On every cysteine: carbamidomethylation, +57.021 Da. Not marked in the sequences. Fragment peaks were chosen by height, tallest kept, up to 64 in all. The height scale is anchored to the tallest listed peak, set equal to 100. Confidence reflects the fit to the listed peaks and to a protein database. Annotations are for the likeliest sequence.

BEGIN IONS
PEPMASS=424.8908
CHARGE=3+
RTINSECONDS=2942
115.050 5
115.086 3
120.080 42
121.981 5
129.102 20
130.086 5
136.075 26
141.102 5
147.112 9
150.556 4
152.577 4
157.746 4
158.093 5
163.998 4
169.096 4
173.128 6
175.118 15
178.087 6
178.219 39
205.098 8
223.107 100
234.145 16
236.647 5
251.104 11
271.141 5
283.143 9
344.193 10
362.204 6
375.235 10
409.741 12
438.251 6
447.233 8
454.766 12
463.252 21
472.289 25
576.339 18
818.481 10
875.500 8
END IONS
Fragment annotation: [(147.11, "y1 +K"), (234.15, "y2 +S"), (362.20, "y3 +Q"), (463.25, "y4 +T"), (576.34, "y5 +L"), (818.48, "y6 +K(gg)"), (409.74, "y6 2+"), (875.50, "y7 +G"), (438.25, "y7 2+"), (251.10, "b2 +SY"), (129.10, "y1-H2O"), (130.09, "y1-NH3"), (344.19, "y3-H2O"), (447.23, "b7-H2O 2+"), (223.11, "a2"), (205.10, "int(FG)"), (120.08, "imm(F)"), (136.08, "imm(Y)")]
Top hit: SYFGK(gg)LTQSK
Match probability: 99%
Modifications: a diglycine remnant of ubiquitin on K5
Chemical formula: C57H89N15O18
Calculated monoisotopic mass: 1271.6510 Da
Precursor mass error: -0.3 ppm
Neutral mass: 1271.651 Da
Order not shown by the fragments: S1-Y2

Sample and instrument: The sample analysed here came from Homo sapiens. Sample conditions: strain: HEK293T; material: cells; genotype: mysterin ATPase mutant (K2426A/K2775A) overexpression; extract: K-ε-GG ubiquitin remnant peptide enrichment. Digestion was done with trypsin. Tandem mass spectra were obtained on Orbitrap Fusion Lumos by means of HCD fragmentation.